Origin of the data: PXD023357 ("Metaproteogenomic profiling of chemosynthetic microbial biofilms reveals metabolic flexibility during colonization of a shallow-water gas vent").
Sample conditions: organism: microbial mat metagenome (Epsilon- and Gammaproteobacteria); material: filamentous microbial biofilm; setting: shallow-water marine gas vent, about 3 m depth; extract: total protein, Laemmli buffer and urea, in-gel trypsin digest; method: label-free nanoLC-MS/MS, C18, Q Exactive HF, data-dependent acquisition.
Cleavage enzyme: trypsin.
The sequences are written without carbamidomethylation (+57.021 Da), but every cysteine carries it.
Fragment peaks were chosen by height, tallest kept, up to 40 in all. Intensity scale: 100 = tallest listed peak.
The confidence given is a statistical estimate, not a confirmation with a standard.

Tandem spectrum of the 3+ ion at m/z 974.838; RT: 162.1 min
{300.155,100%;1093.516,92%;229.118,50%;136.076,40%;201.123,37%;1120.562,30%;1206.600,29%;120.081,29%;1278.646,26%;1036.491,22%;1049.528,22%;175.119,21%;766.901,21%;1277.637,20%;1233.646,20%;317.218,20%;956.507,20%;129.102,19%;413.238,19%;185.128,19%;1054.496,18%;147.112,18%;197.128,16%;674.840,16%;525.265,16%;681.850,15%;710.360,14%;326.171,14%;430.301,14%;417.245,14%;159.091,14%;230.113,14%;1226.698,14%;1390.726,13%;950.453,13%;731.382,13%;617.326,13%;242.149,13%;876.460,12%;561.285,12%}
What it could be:
1. DIALPVLHMPQM(+15.99)VALALGCTESEIGLK [0.50]
2. DIALPVLHM(+15.99)PQMVALALGCTESEIGLK [0.40]
The fragments leave the site open.
Precursor neutral mass: 2921.492 Da
Peak labels (top candidate): y1-H2O = 129.10, y1 = 147.11, int. IA = 185.13, int. PV = 197.13, a2 = 201.12, b2 = 229.12, int. ALG = 242.15, b3 = 300.16, y3 = 317.22, b4 = 413.24, y4 = 430.30, b12++ = 681.85, b13++ = 731.38, b14++ = 766.90, y8 = 876.46, y9 = 1036.49, y10 = 1093.52, y11 = 1206.60, y12 = 1277.64, y12 M+1 = 1278.65, y13 = 1390.73